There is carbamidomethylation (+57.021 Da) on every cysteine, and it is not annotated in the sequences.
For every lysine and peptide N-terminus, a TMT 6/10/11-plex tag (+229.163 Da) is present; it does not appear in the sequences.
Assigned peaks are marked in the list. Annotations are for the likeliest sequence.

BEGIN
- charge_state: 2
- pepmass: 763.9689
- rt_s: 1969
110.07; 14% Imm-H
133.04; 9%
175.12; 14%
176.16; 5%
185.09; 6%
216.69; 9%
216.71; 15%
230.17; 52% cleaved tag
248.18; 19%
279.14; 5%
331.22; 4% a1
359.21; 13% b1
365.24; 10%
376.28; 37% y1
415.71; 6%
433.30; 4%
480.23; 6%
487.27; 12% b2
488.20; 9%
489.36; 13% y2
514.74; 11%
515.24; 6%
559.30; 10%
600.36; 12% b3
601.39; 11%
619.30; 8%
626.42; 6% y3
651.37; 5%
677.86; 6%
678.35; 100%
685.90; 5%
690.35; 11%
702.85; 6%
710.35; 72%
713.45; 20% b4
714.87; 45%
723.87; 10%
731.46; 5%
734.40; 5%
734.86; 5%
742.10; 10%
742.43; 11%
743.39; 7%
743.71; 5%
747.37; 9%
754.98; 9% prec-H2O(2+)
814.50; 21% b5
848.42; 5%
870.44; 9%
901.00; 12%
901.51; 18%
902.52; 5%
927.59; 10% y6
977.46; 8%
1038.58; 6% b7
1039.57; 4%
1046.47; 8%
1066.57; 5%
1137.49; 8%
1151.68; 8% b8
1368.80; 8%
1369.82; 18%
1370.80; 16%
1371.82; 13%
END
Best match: EQLLTSHLK - very strong
Chemical formula: C63[13C]8H121N15[15N]2O19
Share of listed intensity explained: 28%
Bond coverage: 8 of 8
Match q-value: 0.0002
Organism: Rattus norvegicus
Residues whose order the peaks leave open: none

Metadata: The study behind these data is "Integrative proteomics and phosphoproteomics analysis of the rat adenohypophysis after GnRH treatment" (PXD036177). Sample species: Rattus norvegicus. Recorded for this sample: material: adenohypophysis; multiplexed conditions: negative control and GnRH (gonadorelin) treated. Proteins were subjected to digestion with trypsin. Instrument: Q Exactive HF (fragmentation by HCD).